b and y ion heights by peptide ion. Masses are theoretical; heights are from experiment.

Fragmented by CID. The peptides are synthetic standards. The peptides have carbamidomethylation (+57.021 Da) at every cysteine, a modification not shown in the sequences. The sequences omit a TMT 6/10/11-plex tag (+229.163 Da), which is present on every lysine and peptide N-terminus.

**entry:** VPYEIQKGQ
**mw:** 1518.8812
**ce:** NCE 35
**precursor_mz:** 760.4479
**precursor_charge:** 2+
Mass  Abundance  label
329.239  33  b1
345.211  1  y4^2
561.356  6  y3
589.355  2  b3
596.332  15  y8^2
658.903  15  b7^2
687.413  10  b8^2
689.414  8  y4
718.397  10  b4
802.498  10  y5
831.481  3  b5
931.541  5  y6
959.540  3  b6
1094.604  3  y7
1191.657  100  y8

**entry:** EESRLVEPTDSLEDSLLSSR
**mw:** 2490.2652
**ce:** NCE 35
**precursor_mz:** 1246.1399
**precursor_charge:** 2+
Mass  Abundance  label
462.267  1  y4
488.255  2  b2
575.351  1  y5
662.383  50  y6
693.359  3  b10^2
731.389  3  b4
777.410  9  y7
844.473  2  b5
906.453  2  y8
915.452  5  b14^2
943.541  5  b6
958.968  3  b15^2
1002.516  24  y18^2
1015.510  2  b16^2
1019.537  2  y9
1067.037  9  y19^2
1072.052  6  b17^2
1072.584  37  b7
1106.569  89  y10
1115.568  1  b18^2
1159.084  6  b19^2
1169.636  4  b8
1221.596  5  y11
1385.711  100  b10
1419.696  31  y13
1472.743  2  b11
1548.739  4  y14
1585.827  2  b12
1647.807  2  y15
1714.870  9  b13
1760.891  4  y16
1829.897  57  b14
1916.929  1  b15

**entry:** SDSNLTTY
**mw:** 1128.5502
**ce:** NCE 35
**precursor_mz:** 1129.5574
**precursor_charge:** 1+
Mass  Abundance  label
317.202  2  b1
432.229  45  b2
519.261  14  b3
633.304  77  b4
746.388  100  b5
847.436  79  b6
948.484  68  b7

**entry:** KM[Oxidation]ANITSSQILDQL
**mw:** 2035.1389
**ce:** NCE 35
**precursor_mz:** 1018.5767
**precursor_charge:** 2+
Mass  Abundance  label
587.428  4  b1
601.356  2  y5
654.373  3  b8^2
718.403  32  b9^2
734.464  2  b2
774.945  43  b10^2
805.501  1  b3
816.446  1  y7
831.487  28  b11^2
889.000  100  b12^2
903.478  1  y8
919.544  3  b4
953.029  55  b13^2
1004.526  1  y9
1032.628  4  b5
1133.675  6  b6
1220.707  3  b7
1307.739  3  b8
1435.798  4  b9
1548.882  4  b10
1661.966  1  b11
1776.993  1  b12

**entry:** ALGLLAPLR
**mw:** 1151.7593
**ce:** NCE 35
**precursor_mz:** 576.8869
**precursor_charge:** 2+
Mass  Abundance  label
175.119  12  y1
228.650  3  y4^2
301.207  32  b1
385.256  15  y3
414.291  19  b2
456.293  13  y4
471.313  24  b3
569.377  12  y5
584.397  27  b4
682.461  9  y6
697.481  58  b5
739.482  42  y7
768.518  100  b6
852.567  40  y8
865.571  4  b7
978.655  22  b8

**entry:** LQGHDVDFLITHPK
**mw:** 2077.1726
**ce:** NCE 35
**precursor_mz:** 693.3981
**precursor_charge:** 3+
Mass  Abundance  label
305.697  4  y3^2
333.200  1  b4^2
343.254  2  b1
356.221  2  y4^2
376.276  11  y1
390.714  6  b5^2
412.763  3  y5^2
440.248  5  b6^2
469.305  2  y6^2
471.313  2  b2
473.328  100  y2
497.761  47  b7^2
528.334  2  b3
542.839  9  y7^2
571.296  41  b8^2
600.353  1  y8^2
610.387  14  y3
627.838  41  b9^2
649.887  6  y9^2
665.393  3  b4
707.401  1  y10^2
711.435  19  y4
734.904  6  b11^2
775.930  1  y11^2
780.420  10  b5
803.433  13  b12^2
804.441  5  y12^2
824.519  10  y5
851.959  2  b13^2
868.470  2  y13^2
879.489  3  b6
937.603  3  y6
994.516  13  b7
1141.584  3  b8
1254.668  4  b9
1367.752  6  b10
1468.800  3  b11

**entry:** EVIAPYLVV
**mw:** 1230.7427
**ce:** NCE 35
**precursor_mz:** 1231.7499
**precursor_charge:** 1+
Mass  Abundance  label
359.213  8  b1
458.281  23  b2
571.365  50  b3
590.355  3  y5
642.402  100  b4
661.392  3  y6
739.455  4  b5
902.518  32  b6
1015.603  82  b7
1114.671  99  b8